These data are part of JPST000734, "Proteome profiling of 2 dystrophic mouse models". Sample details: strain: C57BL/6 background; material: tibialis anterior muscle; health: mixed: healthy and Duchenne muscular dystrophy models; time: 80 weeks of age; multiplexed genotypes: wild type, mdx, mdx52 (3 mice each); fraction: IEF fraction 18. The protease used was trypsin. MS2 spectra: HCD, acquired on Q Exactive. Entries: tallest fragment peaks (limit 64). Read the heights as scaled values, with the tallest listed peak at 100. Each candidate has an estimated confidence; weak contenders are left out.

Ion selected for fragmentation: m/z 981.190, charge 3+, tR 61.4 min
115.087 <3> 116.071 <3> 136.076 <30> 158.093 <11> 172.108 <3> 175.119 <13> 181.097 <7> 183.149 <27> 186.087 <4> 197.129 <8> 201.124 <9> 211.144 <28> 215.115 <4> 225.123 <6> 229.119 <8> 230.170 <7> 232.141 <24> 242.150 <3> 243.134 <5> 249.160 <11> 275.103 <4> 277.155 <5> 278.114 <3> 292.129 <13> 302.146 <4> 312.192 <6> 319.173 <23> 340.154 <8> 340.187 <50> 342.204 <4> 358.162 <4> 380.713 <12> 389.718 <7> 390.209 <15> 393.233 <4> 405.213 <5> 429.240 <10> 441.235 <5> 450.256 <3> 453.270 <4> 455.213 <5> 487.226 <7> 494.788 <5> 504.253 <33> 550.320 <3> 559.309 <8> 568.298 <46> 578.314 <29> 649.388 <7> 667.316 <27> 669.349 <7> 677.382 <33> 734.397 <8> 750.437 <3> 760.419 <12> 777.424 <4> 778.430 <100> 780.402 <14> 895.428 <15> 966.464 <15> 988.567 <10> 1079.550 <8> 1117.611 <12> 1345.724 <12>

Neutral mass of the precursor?
Applying (m/z − 1.00728) × 3 yields 2940.548 Da.

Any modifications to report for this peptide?
The answer is yes: a TMT 6/10/11-plex tag on the N-terminus.

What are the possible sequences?
(tmt)-YGQVTPLEIDILYQLADLYNASGR
Estimated confidence: very strong
Competing matches: none close

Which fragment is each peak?
175.119 is y1, 232.141 is y2, 319.173 is y3, 390.209 is y4, 504.253 is y5, 667.316 is y6, 780.402 is y7, 895.428 is y8, 966.464 is y9, 1079.550 is y10, 393.233 is b1, 450.256 is b2, 578.314 is b3, 677.382 is b4, 778.430 is b5, 988.567 is b7, 1117.611 is b8, 1345.724 is b10, 158.093 is y1-NH3, 215.115 is y2-NH3, 302.146 is y3-NH3, 487.226 is y5-NH3, 760.419 is b5-H2O, 550.320 is a3, 649.388 is a4, 750.437 is a5, 183.149 is int(PL-CO), 186.087 is int(GQ), 201.124 is int(VT), 211.144 is int(PL), 225.123 is int(LE-H2O), 229.119 is int(ID), 242.150 is int(QL), 243.134 is int(LE), 249.160 is int(LY-CO), 277.155 is int(LY), 278.114 is int(YN), 292.129 is int(YQ), 312.192 is int(TPL), 340.154 is int(EID-H2O), 340.187 is int(PLE), 342.204 is int(IDI), 358.162 is int(EID), 405.213 is int(LYQ), 441.235 is int(TPLE), 453.270 is int(PLEI), 568.298 is int(PLEID), 136.076 is immonium Y, 230.170 is tag ion

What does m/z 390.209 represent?
That's y4 at m/z 390.209, in other words the last 4 residues (ASGR), charge 1+.

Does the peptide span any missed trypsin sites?
There are none.

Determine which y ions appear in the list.
y1, y2, y3, y4, y5, y6, y7, y8, y9 and y10.

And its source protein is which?
Electrogenic aspartate/glutamate antiporter SLC25A12, mitochondrial (Slc25a12, Q8BH59), residues 260 to 283.